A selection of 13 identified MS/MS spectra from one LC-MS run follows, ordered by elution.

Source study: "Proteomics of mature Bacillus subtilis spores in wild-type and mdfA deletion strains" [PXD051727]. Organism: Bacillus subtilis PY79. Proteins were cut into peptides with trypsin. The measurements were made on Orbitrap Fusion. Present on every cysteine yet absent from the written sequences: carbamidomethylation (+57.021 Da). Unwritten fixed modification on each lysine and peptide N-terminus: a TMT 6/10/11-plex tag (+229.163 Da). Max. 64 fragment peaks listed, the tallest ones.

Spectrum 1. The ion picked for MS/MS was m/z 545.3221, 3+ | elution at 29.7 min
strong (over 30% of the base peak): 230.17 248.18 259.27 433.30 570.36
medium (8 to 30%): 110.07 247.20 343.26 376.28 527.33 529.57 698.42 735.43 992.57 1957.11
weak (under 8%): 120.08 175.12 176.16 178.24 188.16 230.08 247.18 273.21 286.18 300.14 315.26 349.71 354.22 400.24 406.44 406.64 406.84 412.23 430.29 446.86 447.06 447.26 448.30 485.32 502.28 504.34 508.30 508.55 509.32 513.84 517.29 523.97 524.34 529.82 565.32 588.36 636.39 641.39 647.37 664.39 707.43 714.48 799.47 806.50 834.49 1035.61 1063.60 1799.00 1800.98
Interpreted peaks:
376.28  y1 +K
433.30  y2 +G
570.36  y3 +H
641.39  y4 +A
698.42  y5 +G
349.71  y5++
799.47  y6 +T
400.24  y6++
565.32  b3 +FTS
664.39  b4 +V
735.43  b5 +A
834.49  b6 +V
992.57  b8 +TG
1063.60  b9 +A
636.39  a4
707.43  a5
806.50  a6
1035.61  a9
110.07  imm H
120.08  imm F
230.17  intact tag
Suggested sequence: FTSVAVTGAHGK as its M+1 isotope, probability 99%

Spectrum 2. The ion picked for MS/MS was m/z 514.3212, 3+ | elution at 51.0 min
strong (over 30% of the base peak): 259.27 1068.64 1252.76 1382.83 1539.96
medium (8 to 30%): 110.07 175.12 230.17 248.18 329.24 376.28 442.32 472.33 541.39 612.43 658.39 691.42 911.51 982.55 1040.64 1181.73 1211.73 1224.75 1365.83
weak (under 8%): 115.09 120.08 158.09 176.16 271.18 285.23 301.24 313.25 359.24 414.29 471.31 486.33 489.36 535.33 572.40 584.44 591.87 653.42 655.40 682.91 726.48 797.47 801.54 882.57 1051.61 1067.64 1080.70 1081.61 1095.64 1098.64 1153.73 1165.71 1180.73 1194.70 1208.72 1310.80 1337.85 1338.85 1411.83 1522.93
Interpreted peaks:
175.12  y1 +R
359.24  y3 +AI
472.33  y4 +I
658.39  y6 +GE
1098.64  y10
1211.73  y11 +L
329.24  b1 +V
442.32  b2 +L
541.39  b3 +V
612.43  b4 +A
726.48  b5 +N
882.57  b6 +R
1068.64  b8 +GE
1181.73  b9 +I
1252.76  b10 +A
158.09  y1-NH3
271.18  y2-NH3
797.47  y7-NH3
911.51  y8-NH3
982.55  y9-NH3
1081.61  y10-NH3
1194.70  y11-NH3
1051.61  b8-NH3
301.24  a1
584.44  a4
1040.64  a8
1153.73  a9
1539.96  precursor
230.17  intact tag
Suggested sequence: VLVANRGEIAIR as its M+1 isotope, probability 99%

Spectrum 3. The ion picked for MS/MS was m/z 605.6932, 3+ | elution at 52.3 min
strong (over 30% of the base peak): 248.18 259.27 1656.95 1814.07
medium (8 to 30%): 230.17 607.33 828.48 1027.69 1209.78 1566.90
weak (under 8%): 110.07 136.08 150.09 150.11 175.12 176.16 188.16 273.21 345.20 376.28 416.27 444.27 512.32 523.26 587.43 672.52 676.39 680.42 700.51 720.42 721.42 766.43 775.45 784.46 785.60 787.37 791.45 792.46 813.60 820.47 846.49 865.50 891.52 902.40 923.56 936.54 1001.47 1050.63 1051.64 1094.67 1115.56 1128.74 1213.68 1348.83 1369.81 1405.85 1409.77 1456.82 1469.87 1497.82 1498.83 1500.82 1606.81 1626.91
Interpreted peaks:
175.12  y1 +R
523.26  y5
787.37  y7 +TY
902.40  y8 +D
1001.47  y9 +V
587.43  b1 +K
700.51  b2 +I
813.60  b3 +I
1027.69  b5 +VD
1128.74  b6 +T
1348.83  b8 +YG
1405.85  b9 +G
672.52  a2
785.60  a3
1814.07  precursor
136.08  imm Y
230.17  intact tag
Suggested sequence: KIIVDTYGGYAR as its M+1 isotope, probability 99%

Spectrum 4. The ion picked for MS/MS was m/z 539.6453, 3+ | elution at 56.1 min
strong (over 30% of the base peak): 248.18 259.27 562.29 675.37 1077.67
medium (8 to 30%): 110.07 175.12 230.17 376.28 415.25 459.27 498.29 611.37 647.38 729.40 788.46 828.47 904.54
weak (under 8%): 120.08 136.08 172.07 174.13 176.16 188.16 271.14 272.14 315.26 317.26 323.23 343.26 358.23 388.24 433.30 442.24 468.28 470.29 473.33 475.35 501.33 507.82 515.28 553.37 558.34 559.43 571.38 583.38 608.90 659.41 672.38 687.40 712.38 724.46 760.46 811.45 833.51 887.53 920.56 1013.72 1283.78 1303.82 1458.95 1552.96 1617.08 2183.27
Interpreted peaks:
175.12  y1 +R
459.27  y4 +GIN
558.34  y5 +V
672.38  y6 +N
729.40  y7 +G
828.47  y8 +V
358.23  b1 +Q
415.25  b2 +G
562.29  b3 +M(ox)
675.37  b4 +L
788.46  b5 +L
887.53  b6 +V
272.14  y2-NH3
442.24  y4-NH3
712.38  y7-NH3
811.45  y8-NH3
498.29  b3-CH4SO
611.37  b4-CH4SO
724.46  b5-CH4SO
647.38  a4
760.46  a5
271.14  internal VGN
230.17  intact tag
Suggested sequence: QGM(ox)LLVGNVGINR as its M+1 isotope, probability 99%

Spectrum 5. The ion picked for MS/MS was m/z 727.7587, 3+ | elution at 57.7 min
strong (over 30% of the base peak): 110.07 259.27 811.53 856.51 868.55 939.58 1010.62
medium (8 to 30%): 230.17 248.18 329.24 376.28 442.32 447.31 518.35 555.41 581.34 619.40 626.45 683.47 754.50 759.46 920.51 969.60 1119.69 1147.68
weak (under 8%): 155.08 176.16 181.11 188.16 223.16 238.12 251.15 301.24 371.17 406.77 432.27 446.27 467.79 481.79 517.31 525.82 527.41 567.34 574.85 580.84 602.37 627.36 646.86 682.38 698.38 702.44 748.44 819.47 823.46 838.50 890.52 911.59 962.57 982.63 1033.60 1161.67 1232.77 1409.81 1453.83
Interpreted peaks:
376.28  y1 +K
447.31  y2 +A
518.35  y3 +A
619.40  y4 +T
823.46  y6 +GM(ox)
920.51  y7 +P
329.24  b1 +V
442.32  b2 +I
555.41  b3 +I
626.45  b4 +A
683.47  b5 +G
754.50  b6 +A
811.53  b7 +G
868.55  b8 +G
939.58  b9 +A
1010.62  b10 +A
1147.68  b11 +H
602.37  y4-NH3
702.44  y5-CH4SO
759.46  y6-CH4SO
856.51  y7-CH4SO
969.60  y8-CH4SO
301.24  a1
527.41  a3
911.59  a9
982.63  a10
1119.69  a11
155.08  internal PG
223.16  internal HL-CO
251.15  internal HL
110.07  imm H
230.17  intact tag
Suggested sequence: VIIAGAGGAAHLPGM(ox)TAAK as its M+1 isotope, probability 95%

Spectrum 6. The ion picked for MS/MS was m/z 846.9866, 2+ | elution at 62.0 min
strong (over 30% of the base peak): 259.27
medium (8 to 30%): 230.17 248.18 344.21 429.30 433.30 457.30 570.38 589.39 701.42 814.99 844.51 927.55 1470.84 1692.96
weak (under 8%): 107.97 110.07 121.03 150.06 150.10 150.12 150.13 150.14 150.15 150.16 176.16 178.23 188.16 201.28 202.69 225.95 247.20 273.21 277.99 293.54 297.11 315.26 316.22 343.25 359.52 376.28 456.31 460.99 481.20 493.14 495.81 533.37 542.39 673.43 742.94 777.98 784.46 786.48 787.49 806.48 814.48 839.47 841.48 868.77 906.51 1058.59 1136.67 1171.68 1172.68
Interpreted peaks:
376.28  y1 +K
433.30  y2 +G
589.39  y4 +GV
787.49  y6 +PT
844.51  y7 +G
344.21  b1 +N
457.30  b2 +I
570.38  b3 +L
701.42  b4 +M
927.55  y8-CH4SO
1058.59  y9-CH4SO
784.46  b5-CH4SO
841.48  b6-CH4SO
316.22  a1
429.30  a2
542.39  a3
673.43  a4
814.48  precursor-CH4SO++
230.17  intact tag
814.99  precursor-CH4SO++ isotope
Suggested sequence: NILMM(ox)GPTGVGK as its M+1 isotope, probability 98%

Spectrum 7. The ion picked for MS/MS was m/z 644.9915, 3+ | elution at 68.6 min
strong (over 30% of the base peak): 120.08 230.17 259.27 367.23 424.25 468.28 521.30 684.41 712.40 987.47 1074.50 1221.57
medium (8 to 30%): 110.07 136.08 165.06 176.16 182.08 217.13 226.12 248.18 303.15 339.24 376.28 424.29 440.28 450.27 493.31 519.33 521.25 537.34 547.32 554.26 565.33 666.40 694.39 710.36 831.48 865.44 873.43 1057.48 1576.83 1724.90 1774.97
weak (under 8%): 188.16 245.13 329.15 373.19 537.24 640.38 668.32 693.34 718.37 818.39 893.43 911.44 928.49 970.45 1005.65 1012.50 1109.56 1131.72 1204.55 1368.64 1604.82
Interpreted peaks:
182.08  y1 +Y
329.15  y2 +F
554.26  y4 +PQ
710.36  y5 +R
873.43  y6 +Y
987.47  y7 +N
1074.50  y8 +S
1221.57  y9 +F
1368.64  y10 +F
367.23  b1 +H
468.28  b2 +T
565.33  b3 +P
712.40  b4 +F
1604.82  b11
537.24  y4-NH3
693.34  y5-NH3
970.45  y7-NH3
1057.48  y8-NH3
1204.55  y9-NH3
450.27  b2-H2O
547.32  b3-H2O
694.39  b4-H2O
928.49  b6-H2O
339.24  a1
440.28  a2
537.34  a3
684.41  a4
1576.83  a11
217.13  internal PF-CO
226.12  internal PQ
245.13  internal PF
373.19  internal PQF
521.25  internal SNYR
110.07  imm H
120.08  imm F
136.08  imm Y
230.17  intact tag
Suggested sequence: HTPFFSNYRPQFY, probability 99%

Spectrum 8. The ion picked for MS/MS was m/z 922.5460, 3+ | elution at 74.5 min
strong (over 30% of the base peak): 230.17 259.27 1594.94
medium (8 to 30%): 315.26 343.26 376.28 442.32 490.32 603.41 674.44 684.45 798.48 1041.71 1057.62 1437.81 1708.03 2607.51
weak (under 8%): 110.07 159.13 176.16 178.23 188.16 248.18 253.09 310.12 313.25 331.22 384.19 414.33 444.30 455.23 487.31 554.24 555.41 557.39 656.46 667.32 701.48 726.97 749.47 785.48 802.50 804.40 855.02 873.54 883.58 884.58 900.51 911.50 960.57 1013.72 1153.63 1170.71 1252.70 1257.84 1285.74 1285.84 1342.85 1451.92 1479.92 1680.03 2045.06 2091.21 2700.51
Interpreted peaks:
376.28  y1 +K
490.32  y2 +N
603.41  y3 +L
674.44  y4 +A
802.50  y5 +Q
873.54  y6 +A
960.57  y7 +S
1057.62  y8 +P
1170.71  y9 +L
1285.74  y10 +D
343.26  b1 +L
442.32  b2 +V
555.41  b3 +I
684.45  b4 +E
1041.71  b5 +K
1285.84  b7 +PF
1342.85  b8 +G
1479.92  b9 +H
1594.94  b10 +D
1708.03  b11 +L
2091.21  b15
785.48  y5-NH3
315.26  a1
414.33  a2
656.46  a4
1013.72  a5
1257.84  a7
1451.92  a9
1680.03  a11
253.09  internal HD
310.12  internal GHD
384.19  internal PSAQ
455.23  internal PSAQA
487.31  internal EK
554.24  internal PFGHD
667.32  internal PFGHDL
110.07  imm H
230.17  intact tag
Suggested sequence: LVIEKPFGHDLPSAQALNK as its M+1 isotope, probability 99%

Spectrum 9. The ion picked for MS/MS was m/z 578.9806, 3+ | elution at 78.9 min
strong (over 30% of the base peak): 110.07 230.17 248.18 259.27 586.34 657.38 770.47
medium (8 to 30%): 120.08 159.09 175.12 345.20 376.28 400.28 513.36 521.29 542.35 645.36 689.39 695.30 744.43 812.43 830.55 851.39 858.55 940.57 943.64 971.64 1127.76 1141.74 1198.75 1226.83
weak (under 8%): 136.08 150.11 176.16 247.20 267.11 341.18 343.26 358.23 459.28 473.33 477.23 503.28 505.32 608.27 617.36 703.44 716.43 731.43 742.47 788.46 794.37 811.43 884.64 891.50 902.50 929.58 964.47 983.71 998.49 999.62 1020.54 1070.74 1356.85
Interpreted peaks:
175.12  y1 +R
477.23  y4 +ACA
608.27  y5 +M
695.30  y6 +S
794.37  y7 +V
851.39  y8 +G
964.47  y9 +L
343.26  b1 +L
400.28  b2 +G
586.34  b4 +AN(deam)
657.38  b5 +A
770.47  b6 +I
940.57  b8 +LG
742.47  a6
230.17  intact tag
Suggested sequence: LGAN(deam)AILGVSMACAR as its M+1 isotope, probability 90%

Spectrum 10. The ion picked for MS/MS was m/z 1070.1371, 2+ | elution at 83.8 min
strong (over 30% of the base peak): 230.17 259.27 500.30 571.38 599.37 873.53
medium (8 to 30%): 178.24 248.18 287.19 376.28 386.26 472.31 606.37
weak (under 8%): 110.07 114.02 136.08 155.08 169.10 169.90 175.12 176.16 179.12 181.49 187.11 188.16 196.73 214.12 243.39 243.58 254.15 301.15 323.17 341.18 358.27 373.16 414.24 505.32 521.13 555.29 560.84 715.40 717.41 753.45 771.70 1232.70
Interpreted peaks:
376.28  y1 +K
505.32  y2 +E
606.37  y3 +T
873.53  y6 +PGI
287.19  b1 +G
386.26  b2 +V
500.30  b3 +N
599.37  b4 +V
753.45  b6 +PG
358.27  a2
472.31  a3
571.38  a4
155.08  internal PG
169.10  internal VS-H2O
187.11  internal VS
214.12  internal VN
254.15  internal VPG
301.15  internal SVN
341.18  internal PGVS
414.24  internal SVNL
230.17  intact tag
Suggested sequence: GVNVPGVSVNLPGITEK as its M+1 isotope, probability 99%

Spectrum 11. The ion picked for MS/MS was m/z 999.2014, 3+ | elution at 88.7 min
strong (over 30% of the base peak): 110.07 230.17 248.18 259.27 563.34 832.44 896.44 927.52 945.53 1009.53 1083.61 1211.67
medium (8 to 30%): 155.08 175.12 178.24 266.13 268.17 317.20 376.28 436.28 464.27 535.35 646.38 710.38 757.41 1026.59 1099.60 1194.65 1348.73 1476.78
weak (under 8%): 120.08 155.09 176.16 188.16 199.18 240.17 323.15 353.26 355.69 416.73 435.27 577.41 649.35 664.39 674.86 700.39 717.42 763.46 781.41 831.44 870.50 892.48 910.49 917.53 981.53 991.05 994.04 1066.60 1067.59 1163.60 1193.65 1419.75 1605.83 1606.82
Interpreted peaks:
175.12  y1 +R
435.27  y3 +FL
700.39  y5 +HQ
757.41  y6 +G
870.50  y7 +L
927.52  y8 +G
1026.59  y9 +V
1083.61  y10 +G
1211.67  y11 +Q
1348.73  y12 +H
674.86  y12++
1419.75  y13 +A
1476.78  y14 +G
1605.83  y15 +E
317.20  b1 +S
464.27  b2 +F
563.34  b3 +V
710.38  b4 +M(ox)
781.41  b5 +A
896.44  b6 +D
1009.53  b7 +L
1163.60  b9 +PG
892.48  b15++
910.49  y8-NH3
1194.65  y11-NH3
646.38  b4-CH4SO
717.42  b5-CH4SO
832.44  b6-CH4SO
945.53  b7-CH4SO
1099.60  b9-CH4SO
436.28  a2
535.35  a3
981.53  a7
155.08  internal PG
266.13  internal HQ
268.17  internal LPG
323.15  internal HQG
110.07  imm H
120.08  imm F
230.17  intact tag
1606.82  y15 isotope
Suggested sequence: SFVM(ox)ADLPGLIEGAHQGVGLGHQFLR as its M+1 isotope, probability 98%

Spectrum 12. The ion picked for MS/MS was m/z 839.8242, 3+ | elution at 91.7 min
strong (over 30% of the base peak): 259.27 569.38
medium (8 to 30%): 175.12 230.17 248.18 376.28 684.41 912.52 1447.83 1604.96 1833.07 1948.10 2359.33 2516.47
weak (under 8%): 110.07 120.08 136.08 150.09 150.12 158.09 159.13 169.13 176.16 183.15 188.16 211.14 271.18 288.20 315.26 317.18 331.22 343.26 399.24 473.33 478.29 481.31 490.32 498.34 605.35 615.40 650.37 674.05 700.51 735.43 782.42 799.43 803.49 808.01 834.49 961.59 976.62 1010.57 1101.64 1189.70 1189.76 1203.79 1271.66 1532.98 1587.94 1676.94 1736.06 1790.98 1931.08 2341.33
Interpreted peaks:
175.12  y1 +R
288.20  y2 +I
498.34  y4 +PL
569.38  y5 +A
684.41  y6 +D
799.43  y7 +N(deam)
912.52  y8 +L
1271.66  y11 +PFD
343.26  b1 +I
700.51  b2 +K
976.62  b4 +EF
1604.96  b9
1833.07  b11 +LN(deam)
1948.10  b12 +D
158.09  y1-NH3
271.18  y2-NH3
481.31  y4-NH3
1587.94  b9-NH3
1931.08  b12-NH3
315.26  a1
2516.47  precursor
120.08  imm F
230.17  intact tag
Suggested sequence: IKEFIRPFDLN(deam)DAPLIR as its M+1 isotope, probability 90%

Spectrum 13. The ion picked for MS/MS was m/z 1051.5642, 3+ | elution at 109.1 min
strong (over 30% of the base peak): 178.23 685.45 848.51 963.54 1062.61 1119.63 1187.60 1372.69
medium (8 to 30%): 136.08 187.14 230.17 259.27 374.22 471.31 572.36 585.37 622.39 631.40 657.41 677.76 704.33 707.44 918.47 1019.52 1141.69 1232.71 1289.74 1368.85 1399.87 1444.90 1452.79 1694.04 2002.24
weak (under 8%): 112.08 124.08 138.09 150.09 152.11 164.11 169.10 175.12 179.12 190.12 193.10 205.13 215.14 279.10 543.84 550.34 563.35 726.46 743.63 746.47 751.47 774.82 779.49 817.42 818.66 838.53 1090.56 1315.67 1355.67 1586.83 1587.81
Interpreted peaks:
175.12  y1 +R
374.22  y3 +AQ
704.33  y7
817.42  y8 +L
918.47  y9 +T
1019.52  y10 +T
1090.56  y11 +A
1187.60  y12 +P
1315.67  y13 +Q
1372.69  y14 +G
1586.83  y16 +TL
471.31  b2 +LQ
572.36  b3 +T
685.45  b4 +L
848.51  b5 +Y
963.54  b6 +D
1062.61  b7 +V
1119.63  b8 +G
1232.71  b9 +L
1289.74  b10 +G
1452.79  b11 +Y
1355.67  y14-NH3
169.10  internal PA
187.14  internal TL-CO
215.14  internal TL
279.10  internal YD
136.08  imm Y
230.17  intact tag
Suggested sequence: LQTLYDVGLGYITLGQPATTLSGGEAQR as its M+1 isotope, probability 99%